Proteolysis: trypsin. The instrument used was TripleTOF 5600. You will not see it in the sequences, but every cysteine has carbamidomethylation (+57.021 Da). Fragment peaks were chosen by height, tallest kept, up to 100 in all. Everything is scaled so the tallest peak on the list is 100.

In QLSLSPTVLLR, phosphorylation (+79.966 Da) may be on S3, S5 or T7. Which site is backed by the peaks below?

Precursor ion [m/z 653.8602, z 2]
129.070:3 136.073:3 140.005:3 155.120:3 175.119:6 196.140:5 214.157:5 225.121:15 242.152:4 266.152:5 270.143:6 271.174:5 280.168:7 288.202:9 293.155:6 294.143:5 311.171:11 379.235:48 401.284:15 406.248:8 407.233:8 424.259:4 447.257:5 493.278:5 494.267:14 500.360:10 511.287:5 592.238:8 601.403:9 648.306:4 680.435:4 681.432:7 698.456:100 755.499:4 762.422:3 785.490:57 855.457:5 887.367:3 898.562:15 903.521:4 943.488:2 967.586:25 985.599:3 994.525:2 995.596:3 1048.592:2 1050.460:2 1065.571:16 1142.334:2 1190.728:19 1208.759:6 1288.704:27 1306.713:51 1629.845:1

When tested against y7 at 785.490 and y8 at 898.562, the placement at S3 holds and the placement at S5 does not. ion(s): y6 at 698.456, y7 at 785.490 and y8 at 898.562 | fits: S3 | does not fit: T7. The modification is located at S3, i.e. QLS[Phospho]LSPTVLLR.

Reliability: 99%
Identified fragments: 698.456 = y6 | 785.490 = y7 | 1306.713 = parent | 967.586 = y9-H3PO4 | 1065.571 = y9 | 898.562 = y8 | 225.121 = b2-NH3 | 401.284 = y3 | 311.171 = b3-H3PO4 | 500.360 = y4 | 601.403 = y5 | 288.202 = y2 | 592.238 = b5-NH3 | 681.432 = y6-NH3 | 175.119 = y1 | 214.157 = a2 | 511.287 = b5-H3PO4 | 271.174 = y2-NH3 | 424.259 = b4-H3PO4 | 242.152 = b2 | 680.435 = y6-H2O